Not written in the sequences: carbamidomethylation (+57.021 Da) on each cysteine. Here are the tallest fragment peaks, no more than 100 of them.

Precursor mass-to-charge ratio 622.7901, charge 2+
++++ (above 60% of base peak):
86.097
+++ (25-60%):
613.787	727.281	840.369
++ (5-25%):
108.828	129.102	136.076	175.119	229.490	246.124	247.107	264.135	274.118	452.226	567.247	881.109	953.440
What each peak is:
86.10	imm. L/I
136.08	imm. Y
175.12	y1
264.14	a2
274.12	b2-H2O
452.23	y3
567.25	y4
613.79	parent-H2O 2+
727.28	y5
840.37	y6
953.44	y7
Suggested sequence: QYLLCDYNR (confidence 99%)
Mods: only the fixed ones
Elemental formula: C54H81N15O17S
Monoisotopic mass: 1243.5656 Da
Precursor mass error: +0.1 ppm
Matched intensity: 80%
Bond coverage: 6 of 8
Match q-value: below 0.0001
Protein's organism: Caenorhabditis elegans
Precursor neutral mass: 1243.566 Da
Residues the ladder does not order: Q1-Y2, Y7-N8

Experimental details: Species of origin: Caenorhabditis elegans. Protein digestion was performed with trypsin. The measurements used Q Exactive HF as the mass spectrometer and HCD for fragmentation.